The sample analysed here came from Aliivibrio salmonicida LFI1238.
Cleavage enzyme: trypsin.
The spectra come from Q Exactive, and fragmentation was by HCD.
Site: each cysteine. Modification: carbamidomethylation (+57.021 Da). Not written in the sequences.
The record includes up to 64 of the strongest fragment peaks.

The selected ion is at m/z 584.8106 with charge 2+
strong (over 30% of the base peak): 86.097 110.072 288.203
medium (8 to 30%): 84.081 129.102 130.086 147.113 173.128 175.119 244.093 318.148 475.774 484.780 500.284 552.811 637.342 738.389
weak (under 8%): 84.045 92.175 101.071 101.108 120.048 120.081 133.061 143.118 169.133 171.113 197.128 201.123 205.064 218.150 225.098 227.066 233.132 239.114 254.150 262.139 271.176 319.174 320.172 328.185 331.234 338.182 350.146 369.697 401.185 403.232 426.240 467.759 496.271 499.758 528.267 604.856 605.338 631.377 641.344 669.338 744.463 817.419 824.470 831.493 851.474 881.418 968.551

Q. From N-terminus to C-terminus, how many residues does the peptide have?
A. Length: 10 residues.

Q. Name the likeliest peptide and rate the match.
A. LGM[+15.9949]ITHPDIR (prob. 99%)

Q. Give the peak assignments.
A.
y2: 288.203
Imm-H: 110.072
Imm-L/I: 86.097
y4: 500.284
y1: 175.119
y6: 738.389
y5: 637.342
b3: 318.148
parent-CH4SO 2+: 552.811
b3-CH4SO: 254.150
b8-CH4SO: 817.419
y7: 851.474
b2: 171.113
y9-CH4SO 2+: 496.271
b8: 881.418
internal-TH: 239.114
internal-GM[+15.9949]: 205.064
y9 2+: 528.267
internal-HPD: 350.146
y6 2+: 369.697
y2-NH3: 271.176
b6-CH4SO: 605.338
y8-CH4SO 2+: 467.759
b6: 669.338
y5 2+: 319.174
y3: 403.232
a6: 641.344
y7 2+: 426.240
y8 2+: 499.758
a2: 143.118
Likely interfering peptide: TVHSLTQALAK (2+), giving y1 147.113, b2 201.123, y2 218.150, y3 331.234, b3 338.182, y6 631.377, y7 744.463, y8 831.493, y9 968.551